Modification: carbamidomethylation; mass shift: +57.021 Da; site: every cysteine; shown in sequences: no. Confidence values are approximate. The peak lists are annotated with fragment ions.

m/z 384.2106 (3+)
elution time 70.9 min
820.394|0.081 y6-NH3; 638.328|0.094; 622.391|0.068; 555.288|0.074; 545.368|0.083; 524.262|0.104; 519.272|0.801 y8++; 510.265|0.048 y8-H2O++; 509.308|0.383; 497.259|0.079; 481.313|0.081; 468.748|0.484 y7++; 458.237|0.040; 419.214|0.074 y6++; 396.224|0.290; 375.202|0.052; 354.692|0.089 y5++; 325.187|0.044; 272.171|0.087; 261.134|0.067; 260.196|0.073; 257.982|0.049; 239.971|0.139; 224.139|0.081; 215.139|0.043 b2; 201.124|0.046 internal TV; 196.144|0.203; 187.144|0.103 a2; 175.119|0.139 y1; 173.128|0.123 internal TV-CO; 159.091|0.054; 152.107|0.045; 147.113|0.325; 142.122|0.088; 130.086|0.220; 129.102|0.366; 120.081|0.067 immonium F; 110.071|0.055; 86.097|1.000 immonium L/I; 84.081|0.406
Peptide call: LTVERETFR - confident, 99%
Elemental formula: C50H83N15O16 | Calculated mass: 1149.6142 Da | Mass error: -3.7 ppm | Explained intensity: 46% | Bond coverage: 5 of 8 | Residues the ladder does not order: R5-F8

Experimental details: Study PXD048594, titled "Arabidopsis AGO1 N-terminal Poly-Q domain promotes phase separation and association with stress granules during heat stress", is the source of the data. The sample material stems from Arabidopsis thaliana. GFP-trap magnetic IP from ground seedlings, on-bead trypsin digestion, nanoLC-MS/MS on Q Exactive Plus with EASY-nanoLC 1000; Mascot and Proline spectral counts. Experimental condition: material: seedlings, GFP immunoprecipitate. The peptides result from digestion with trypsin. What were the spectra measured on? Q Exactive Plus.